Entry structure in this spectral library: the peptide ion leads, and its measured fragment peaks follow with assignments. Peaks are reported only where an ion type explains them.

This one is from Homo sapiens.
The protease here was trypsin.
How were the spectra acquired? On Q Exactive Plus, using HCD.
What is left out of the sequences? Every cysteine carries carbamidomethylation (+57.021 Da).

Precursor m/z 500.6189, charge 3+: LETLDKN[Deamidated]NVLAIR
<157.133, 193> "internal LA-28";
<175.118, 529> "y1";
<185.127, 165> "internal LA";
<185.164, 176> "internal VL-28";
<213.159, 146> "internal VL";
<215.138, 999> "a2";
<243.133, 436> "b2";
<244.128, 198> "internal DK";
<288.201, 230> "y2";
<359.238, 421> "y3";
<464.780, 141> "y8(2+)";
<472.323, 516> "y4";
<522.297, 124> "y9(2+)";
<571.392, 167> "y5";
<629.358, 216> "y11(2+)";
<685.442, 298> "y6";
<800.460, 769> "y7";
<928.557, 126> "y8";
<1043.580, 185> "y9"
P(correct): 0.90
Other candidates: LETLDKNN[Deamidated]VLAIR, probability 0.05

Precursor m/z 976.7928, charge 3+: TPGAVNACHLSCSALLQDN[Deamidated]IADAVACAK
<218.149, 151> "y2";
<226.117, 162> "internal PGA";
<242.149, 411> "internal LQ";
<327.164, 232> "b4";
<378.178, 410> "y3";
<426.235, 150> "b5";
<449.215, 817> "y4";
<454.703, 148> "b9(2+)";
<548.284, 294> "y5";
<619.323, 559> "y6";
<669.285, 317> "b13-18(2+)";
<678.290, 212> "b13(2+)";
<704.804, 763> "b14-18(2+)";
<713.809, 553> "b14(2+)";
<734.345, 530> "y7";
<761.347, 171> "b15-18(2+)";
<770.350, 358> "b15(2+)";
<805.382, 999> "y8";
<918.466, 392> "y9";
<1021.480, 214> "b10";
<1033.491, 491> "y10";
<1148.519, 971> "y11";
<1258.572, 178> "y12-18";
<1259.554, 554> "y12-17";
<1276.577, 730> "y12";
<1389.663, 645> "y13";
<1426.611, 207> "b14";
<1502.741, 204> "y14";
<1539.696, 279> "b15";
<1652.780, 140> "b16";
<1653.775, 157> "b16 iso1"
P(correct): 0.99